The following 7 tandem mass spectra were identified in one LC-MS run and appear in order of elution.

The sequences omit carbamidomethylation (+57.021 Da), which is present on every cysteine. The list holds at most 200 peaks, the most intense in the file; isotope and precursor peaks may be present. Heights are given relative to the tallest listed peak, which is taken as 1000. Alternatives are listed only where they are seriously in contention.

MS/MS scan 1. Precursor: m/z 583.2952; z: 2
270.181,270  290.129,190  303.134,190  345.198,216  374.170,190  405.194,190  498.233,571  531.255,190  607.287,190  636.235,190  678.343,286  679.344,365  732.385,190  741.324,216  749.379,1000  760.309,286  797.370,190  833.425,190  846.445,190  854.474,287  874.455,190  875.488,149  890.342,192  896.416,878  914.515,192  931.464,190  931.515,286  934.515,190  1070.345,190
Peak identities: y(5) at 607.287, y(6) at 678.343, y(7) at 749.379, y(8) at 896.416, y(9)++ at 498.233, b(3) at 270.181
Assignment: AVVM[Oxidation]AANNFGR
Assignment confidence: 0.99
PTMs: oxidation on M4 | Formula: C49H80N16O15S | Explained intensity: 40%

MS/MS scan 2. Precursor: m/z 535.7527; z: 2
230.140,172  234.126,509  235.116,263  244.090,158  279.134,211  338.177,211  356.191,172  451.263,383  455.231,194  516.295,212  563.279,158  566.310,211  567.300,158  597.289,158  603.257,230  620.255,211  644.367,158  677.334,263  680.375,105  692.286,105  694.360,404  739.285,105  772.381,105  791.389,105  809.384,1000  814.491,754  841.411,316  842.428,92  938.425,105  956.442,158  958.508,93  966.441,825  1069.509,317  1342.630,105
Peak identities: y(2) at 338.177, y(3) at 451.263, y(5) at 694.360, y(6) at 809.384, y(7) at 956.442, y(5)-NH3 at 677.334, y(7)-H2O at 938.425, a(2) at 234.126
Assignment: NFDQDLYR
Assignment confidence: 0.99
PTMs: none | Formula: C47H67N13O16 | Explained intensity: 35% | Protein match: DNA replication licensing factor mcm4-B (mcm4-b, P30664)

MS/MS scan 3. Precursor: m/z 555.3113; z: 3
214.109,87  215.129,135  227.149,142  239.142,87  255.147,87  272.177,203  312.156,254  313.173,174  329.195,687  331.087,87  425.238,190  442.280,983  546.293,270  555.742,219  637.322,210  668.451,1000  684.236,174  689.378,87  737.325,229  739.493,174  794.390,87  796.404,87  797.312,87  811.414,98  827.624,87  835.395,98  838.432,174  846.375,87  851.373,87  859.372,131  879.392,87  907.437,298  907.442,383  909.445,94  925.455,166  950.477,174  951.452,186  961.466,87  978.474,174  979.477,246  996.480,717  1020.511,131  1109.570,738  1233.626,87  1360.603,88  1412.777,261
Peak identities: y(2) at 272.177, y(3) at 329.195, y(4) at 442.280, y(6) at 668.451, y(7) at 739.493, b(9) at 925.455, b(10) at 996.480, b(11) at 1109.570, y(2)-NH3 at 255.147, b(9)-H2O at 907.437, b(10)-H2O at 978.474
Assignment: TVIHGESNSALIIGPR
Assignment confidence: 0.90
PTMs: none | Formula: C72H122N22O23 | Explained intensity: 50%

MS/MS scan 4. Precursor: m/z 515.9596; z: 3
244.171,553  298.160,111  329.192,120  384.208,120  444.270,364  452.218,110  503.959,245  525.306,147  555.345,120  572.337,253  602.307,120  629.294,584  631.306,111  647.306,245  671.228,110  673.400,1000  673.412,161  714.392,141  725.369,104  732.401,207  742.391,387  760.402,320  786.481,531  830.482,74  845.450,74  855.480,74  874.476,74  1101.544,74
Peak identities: y(2) at 244.171, y(5) at 572.337, y(6) at 673.400, y(7) at 786.481, b(5) at 647.306, b(6) at 760.402, b(10)++ at 602.307, b(5)-H2O at 629.294, b(6)-H2O at 742.391, b(7)-H2O at 855.480, a(6) at 732.401
Assignment: EKM[Oxidation]ELLLTQTVPK
Assignment confidence: 0.90
PTMs: oxidation on M3 | Formula: C68H120N16O22S | Explained intensity: 65%

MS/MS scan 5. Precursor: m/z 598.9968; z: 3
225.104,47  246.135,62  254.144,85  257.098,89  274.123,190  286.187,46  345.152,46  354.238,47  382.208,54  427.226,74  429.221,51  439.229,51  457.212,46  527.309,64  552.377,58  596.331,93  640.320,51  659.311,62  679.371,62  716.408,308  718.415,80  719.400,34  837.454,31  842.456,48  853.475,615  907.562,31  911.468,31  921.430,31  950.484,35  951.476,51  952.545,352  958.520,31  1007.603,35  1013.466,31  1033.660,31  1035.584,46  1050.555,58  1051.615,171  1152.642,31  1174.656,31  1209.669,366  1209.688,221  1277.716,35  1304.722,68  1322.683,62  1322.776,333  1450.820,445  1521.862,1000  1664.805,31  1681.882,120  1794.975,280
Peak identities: y(6) at 716.408, y(7) at 853.475, y(8) at 952.545, y(9) at 1051.615, y(10) at 1152.642, y(11) at 1209.669, y(12) at 1322.776, y(14) at 1450.820, y(15) at 1521.862, y(16) at 1681.882, b(2) at 274.123, y(11)-H2O++ at 596.331, y(12)-H2O at 1304.722, precursor at 1794.975
Assignment: LCAGAIGTVVHSNVLQR
Assignment confidence: 0.99
PTMs: only the fixed ones | Formula: C76H131N25O23S | Explained intensity: 69%

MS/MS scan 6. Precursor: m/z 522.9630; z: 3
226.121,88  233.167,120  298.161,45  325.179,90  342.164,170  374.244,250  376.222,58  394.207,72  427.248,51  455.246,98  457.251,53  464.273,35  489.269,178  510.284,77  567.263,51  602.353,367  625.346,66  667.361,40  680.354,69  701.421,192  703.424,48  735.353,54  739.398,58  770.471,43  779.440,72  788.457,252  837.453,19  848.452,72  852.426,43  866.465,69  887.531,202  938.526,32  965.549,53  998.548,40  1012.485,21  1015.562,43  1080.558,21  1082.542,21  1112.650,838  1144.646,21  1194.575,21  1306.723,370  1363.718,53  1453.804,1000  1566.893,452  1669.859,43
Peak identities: y(4) at 374.244, y(5) at 489.269, y(6) at 602.353, y(7) at 701.421, y(8) at 788.457, y(9) at 887.531, y(10) at 1015.562, y(11) at 1112.650, y(12)++ at 625.346, y(13) at 1306.723, y(14) at 1453.804, b(4) at 455.246, b(6) at 680.354, b(7) at 779.440, b(8) at 866.465, y(10)-NH3 at 998.548, b(8)-H2O at 848.452, a(2) at 233.167, a(4) at 427.248, int PQ at 226.121
Assignment: IFGHPQVSVLDGGLK
Assignment confidence: 0.99
PTMs: none | Formula: C72H115N19O20 | Explained intensity: 72%

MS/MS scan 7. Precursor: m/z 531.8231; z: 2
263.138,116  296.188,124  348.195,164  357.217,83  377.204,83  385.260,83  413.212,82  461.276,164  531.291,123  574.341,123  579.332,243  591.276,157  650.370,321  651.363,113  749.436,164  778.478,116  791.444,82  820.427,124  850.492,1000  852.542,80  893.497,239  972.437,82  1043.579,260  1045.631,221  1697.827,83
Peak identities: y(5) at 579.332, y(6) at 650.370, y(7) at 749.436, y(8) at 850.492, y(3)-H2O at 357.217
Assignment: LVTVAGFTVR
Assignment confidence: 0.90
PTMs: none | Formula: C49H83N13O13 | Explained intensity: 41% | Protein match: Sarcosine dehydrogenase, mitochondrial (XELAEV_18038290mg, A0A974H6T7)

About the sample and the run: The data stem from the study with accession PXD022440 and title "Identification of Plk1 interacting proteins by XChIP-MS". The sample was sourced from Xenopus laevis. Recorded for this sample: material: chromatin immunoprecipitate from sperm nuclei replicated in egg extract; extract: formaldehyde cross-linked chromatin immunoprecipitation, in-gel tryptic digest. The peptides come from proteins digested with trypsin. The measurements were made on TripleTOF 4600.